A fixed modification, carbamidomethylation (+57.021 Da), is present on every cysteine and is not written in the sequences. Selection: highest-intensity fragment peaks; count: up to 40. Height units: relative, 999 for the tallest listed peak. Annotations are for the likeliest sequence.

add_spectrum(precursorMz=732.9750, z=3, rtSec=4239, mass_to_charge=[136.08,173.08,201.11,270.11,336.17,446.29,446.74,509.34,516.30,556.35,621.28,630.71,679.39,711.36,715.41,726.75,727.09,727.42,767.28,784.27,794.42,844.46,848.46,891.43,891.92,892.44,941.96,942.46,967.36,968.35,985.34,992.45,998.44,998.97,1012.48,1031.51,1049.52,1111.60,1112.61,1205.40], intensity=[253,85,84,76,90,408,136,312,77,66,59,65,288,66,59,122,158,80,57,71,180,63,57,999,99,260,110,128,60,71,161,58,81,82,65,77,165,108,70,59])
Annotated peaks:
m/z 136.08: imm. Y
m/z 336.17: b3
m/z 446.29: y9++
m/z 509.34: y5
m/z 516.30: y11-H2O++
m/z 621.28: b6
m/z 679.39: y7
m/z 727.09: precursor-H2O+++
m/z 767.28: b7-NH3
m/z 784.27: b7
m/z 794.42: y8
m/z 891.43: y9
m/z 967.36: b10-H2O
m/z 968.35: b10-NH3
m/z 985.34: b10
m/z 992.45: y10
m/z 1031.51: y11-H2O
m/z 1049.52: y11
m/z 1205.40: b12
Top candidate: M(ox)GMGNNYSGGYGTPDGLGGYGR
Confidence in the match: 0.45
Not ruled out: MGM(ox)GNNYSGGYGTPDGLGGYGR, 0.40
The site of the modification is ambiguous.
From protein: Heterogeneous nuclear ribonucleoprotein H3 (HNRNPH3, P31942)
Position in protein: 302-323
Protein's organism: Homo sapiens

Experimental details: Sample organism: Homo sapiens. The protease here was trypsin. Mass spectrometer Orbitrap Fusion Lumos, fragmentation HCD. Expect fragment mass errors of up to 0.5 m/z.